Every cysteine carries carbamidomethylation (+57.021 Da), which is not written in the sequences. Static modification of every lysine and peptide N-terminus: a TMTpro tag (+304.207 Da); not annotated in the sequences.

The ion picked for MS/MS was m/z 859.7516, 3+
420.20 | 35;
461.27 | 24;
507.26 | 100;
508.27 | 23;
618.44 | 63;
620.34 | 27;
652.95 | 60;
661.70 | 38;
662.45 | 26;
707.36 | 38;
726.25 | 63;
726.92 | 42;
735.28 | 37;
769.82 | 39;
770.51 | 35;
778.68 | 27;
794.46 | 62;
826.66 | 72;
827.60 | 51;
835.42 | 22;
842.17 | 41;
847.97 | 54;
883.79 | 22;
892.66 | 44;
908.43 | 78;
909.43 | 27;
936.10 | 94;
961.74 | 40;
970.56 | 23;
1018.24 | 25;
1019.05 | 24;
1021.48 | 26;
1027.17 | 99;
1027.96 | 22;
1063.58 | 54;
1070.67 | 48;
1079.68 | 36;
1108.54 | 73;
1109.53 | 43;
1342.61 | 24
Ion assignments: 420.20 -> y4, 507.26 -> y5 +S, 620.34 -> y6 +I, 707.36 -> y7 +S, 794.46 -> y8 +S, 908.43 -> y9 +N, 1021.48 -> y10 +L, 1342.61 -> y13 +SFS, 461.27 -> b2 +GV, 618.44 -> b9++, 661.70 -> b10++ +S, 735.28 -> b11++ +F, 778.68 -> b12++ +S, 835.42 -> b13++ +L, 892.66 -> b14++ +N, 936.10 -> b15++ +S, 1079.68 -> b18++ +SIS, 970.56 -> b16-H2O++, 1027.17 -> b17-H2O++, 1070.67 -> b18-H2O++, 883.79 -> b14-H2O++ or b14-NH3++, 1108.54 -> y11 or y21++, 508.27 -> y5 isotope, 909.43 -> y9 isotope
Assignment: GVSGDRDEN[Deamidated]SFSLNSSISSSAR (highly likely, 85%)
Modified residues: deamidation on N9
Elemental formula: C98[13C]7H170N30[15N]2O43
Theoretical neutral mass: 2576.2275 Da
Mass error: +2.1 ppm
Intensity explained: 61%
Bond coverage: 11 of 21
Source protein: Microtubule-associated protein 2 (MAP2, P11137)
Protein's organism: Homo sapiens
Precursor neutral mass: 2576.233 Da
Order not shown by the fragments: G1-V2, S3-N9, S19-R22

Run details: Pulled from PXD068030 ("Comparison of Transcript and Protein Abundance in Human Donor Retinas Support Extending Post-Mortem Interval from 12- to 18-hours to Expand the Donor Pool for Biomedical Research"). The sample originates from Homo sapiens. The sample: material: retina (macular punch inferior to fovea); mixed in multiplex: post-mortem interval 12 h and 18 h, 7 donors; fraction: high pH fraction 20% acetonitrile. The protease used was trypsin. MS2 spectra: CID, acquired on Orbitrap Eclipse. The fragment scans are low resolution (about ±0.5 m/z).